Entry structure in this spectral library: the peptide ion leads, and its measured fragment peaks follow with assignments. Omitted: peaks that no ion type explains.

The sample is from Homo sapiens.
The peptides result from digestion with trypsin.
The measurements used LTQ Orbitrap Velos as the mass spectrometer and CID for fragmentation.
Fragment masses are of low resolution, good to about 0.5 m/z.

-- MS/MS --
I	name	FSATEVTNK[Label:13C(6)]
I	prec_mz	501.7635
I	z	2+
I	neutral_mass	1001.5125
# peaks
add_peak(855.6, 0.078) "y8"
add_peak(769.6, 0.060) "y7 isotope"
add_peak(768.6, 0.372) "y7"
add_peak(736.5, 0.062) "b7"
add_peak(697.5, 0.147) "y6"
add_peak(636.6, 0.056) "b6 isotope"
add_peak(635.5, 0.148) "b6"
add_peak(596.5, 0.094) "y5"
add_peak(493.0, 1.000) "p-H2O++"
add_peak(467.5, 0.168) "y4"
add_peak(368.5, 0.059) "y3"
add_peak(288.3, 0.056) "b3-H2O"
add_peak(235.3, 0.099) "b2"
add_peak(207.2, 0.073) "a2"
P(correct): 0.99

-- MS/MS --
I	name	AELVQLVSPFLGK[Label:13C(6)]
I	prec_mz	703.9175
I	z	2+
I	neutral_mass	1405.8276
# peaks
add_peak(1254.7, 0.054) "b12"
add_peak(1197.7, 0.298) "b11"
add_peak(1093.8, 0.092) "y10"
add_peak(1084.7, 0.061) "b10"
add_peak(994.8, 0.385) "y9"
add_peak(866.7, 0.230) "y8"
add_peak(840.6, 0.249) "b8"
add_peak(822.5, 0.057) "b8-H2O"
add_peak(753.6, 0.933) "y7"
add_peak(694.8, 0.352) "p-H2O++"
add_peak(654.6, 1.000) "y6"
add_peak(604.0, 0.070) "y11++"
add_peak(567.5, 0.336) "y5"
add_peak(541.4, 0.075) "b5"
add_peak(413.4, 0.117) "b4"
add_peak(314.3, 0.088) "b3"
P(correct): 0.99